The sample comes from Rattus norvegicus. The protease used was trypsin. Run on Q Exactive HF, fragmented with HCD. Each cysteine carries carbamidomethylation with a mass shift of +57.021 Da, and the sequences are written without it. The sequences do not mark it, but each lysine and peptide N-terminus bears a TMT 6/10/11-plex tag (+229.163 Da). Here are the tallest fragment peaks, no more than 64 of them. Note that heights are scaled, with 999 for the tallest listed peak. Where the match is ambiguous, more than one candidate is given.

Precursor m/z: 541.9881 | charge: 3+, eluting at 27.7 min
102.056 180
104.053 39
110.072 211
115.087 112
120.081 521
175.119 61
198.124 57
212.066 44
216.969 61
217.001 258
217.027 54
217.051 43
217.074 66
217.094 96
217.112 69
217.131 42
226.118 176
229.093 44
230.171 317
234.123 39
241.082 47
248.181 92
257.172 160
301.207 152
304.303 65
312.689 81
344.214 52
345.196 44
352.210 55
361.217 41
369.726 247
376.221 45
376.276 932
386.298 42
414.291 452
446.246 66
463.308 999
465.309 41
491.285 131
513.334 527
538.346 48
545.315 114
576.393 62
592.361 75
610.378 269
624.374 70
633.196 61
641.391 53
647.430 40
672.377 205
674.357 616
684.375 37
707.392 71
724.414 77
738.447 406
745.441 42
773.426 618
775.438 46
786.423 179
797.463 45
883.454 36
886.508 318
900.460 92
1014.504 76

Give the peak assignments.
376.276 → y1 +K
513.334 → y2 +H
257.172 → y2++
641.391 → y3 +Q
738.447 → y4 +P
369.726 → y4++
345.196 → b1 +D
446.246 → b2 +T
545.315 → b3 +V
674.357 → b4 +E
773.426 → b5 +V
886.508 → b6 +L
312.689 → y3-NH3++
361.217 → y4-NH3++
198.124 → internal PQ-CO
226.118 → internal PQ
102.056 → imm(E)
110.072 → imm(H)
230.171 → whole tag

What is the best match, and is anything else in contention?
  DTVEVLPQHK, probability 99%
Probably mixed in: AIEENNNFSK/3 at m/z 541.96, with b2 414.291, y2 463.308, y3 610.378, b4 672.377, b5 786.423, b6 900.460, b7 1014.504